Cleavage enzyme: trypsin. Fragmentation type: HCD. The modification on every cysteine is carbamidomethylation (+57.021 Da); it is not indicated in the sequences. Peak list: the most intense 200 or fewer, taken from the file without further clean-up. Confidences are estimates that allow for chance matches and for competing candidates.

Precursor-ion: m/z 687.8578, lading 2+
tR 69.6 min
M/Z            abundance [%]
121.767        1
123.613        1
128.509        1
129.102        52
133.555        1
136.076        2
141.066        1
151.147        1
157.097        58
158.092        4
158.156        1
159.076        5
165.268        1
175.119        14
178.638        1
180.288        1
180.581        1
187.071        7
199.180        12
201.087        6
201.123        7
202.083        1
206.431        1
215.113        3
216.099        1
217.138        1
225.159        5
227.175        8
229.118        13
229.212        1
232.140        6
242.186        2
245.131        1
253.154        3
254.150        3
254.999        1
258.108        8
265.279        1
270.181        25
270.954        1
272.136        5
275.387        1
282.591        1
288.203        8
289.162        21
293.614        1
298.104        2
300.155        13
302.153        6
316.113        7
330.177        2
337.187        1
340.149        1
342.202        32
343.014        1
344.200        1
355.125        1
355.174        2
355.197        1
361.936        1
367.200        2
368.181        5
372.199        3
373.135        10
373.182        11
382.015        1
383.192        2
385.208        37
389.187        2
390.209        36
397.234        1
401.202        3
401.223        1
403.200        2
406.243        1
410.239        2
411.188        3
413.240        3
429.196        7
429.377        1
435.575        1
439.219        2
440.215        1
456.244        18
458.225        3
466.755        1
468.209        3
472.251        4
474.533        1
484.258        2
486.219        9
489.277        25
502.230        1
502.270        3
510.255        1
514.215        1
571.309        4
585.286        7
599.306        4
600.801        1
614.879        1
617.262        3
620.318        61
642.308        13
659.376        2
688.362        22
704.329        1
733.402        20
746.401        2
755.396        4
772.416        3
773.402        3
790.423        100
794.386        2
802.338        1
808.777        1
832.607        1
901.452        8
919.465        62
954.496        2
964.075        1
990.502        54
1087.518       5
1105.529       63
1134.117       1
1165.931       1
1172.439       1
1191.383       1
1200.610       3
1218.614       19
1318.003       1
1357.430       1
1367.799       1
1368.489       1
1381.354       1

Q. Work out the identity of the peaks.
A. a1 at 129.102; int(TG-18) at 141.066; b1 at 157.097; y1-17 at 158.092; int(TG) at 159.076; y1 at 175.119; int(DA) at 187.071; int(AE) at 201.087; int(VT) at 201.123; y2-17 at 215.113; int(TGG) at 216.099; int(LM-28) at 217.138; int(LD) at 229.118; y2 at 232.140; a2 at 242.186; int(LM) at 245.131; int(AEG) at 258.108; b2 at 270.181; y3-17 at 272.136; y3 at 289.162; int(DAE-18) at 298.104; int(LDA) at 300.155; y6-17(2+) at 302.153; int(DAE) at 316.113; int(LMV) at 344.200; y7(2+) at 367.200; y4-18 at 372.199; int(DAEG) at 373.135; y4-17 at 373.182; b3 at 385.208; int(MVTG) at 389.187; y4 at 390.209; int(GLMV) at 401.223; int(LDAE) at 429.196; b4 at 456.244; y5-17 at 472.251; y5 at 489.277; b5 at 585.286; y12-18(2+) at 600.801; y6 at 620.318; b6 at 642.308; y7 at 733.402; b7 at 755.396; y8-18 at 772.416; y8-17 at 773.402; y8 at 790.423; y9-18 at 901.452; y9 at 919.465; y10 at 990.502; y11-18 at 1087.518; y11 at 1105.529; y12 at 1218.614

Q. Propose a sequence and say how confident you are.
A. (carb)-LLDAEGLMVTGGR
Conf.: secure

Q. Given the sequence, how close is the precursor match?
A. Since the calculated m/z is 687.8559, the error works out to +2.7 ppm.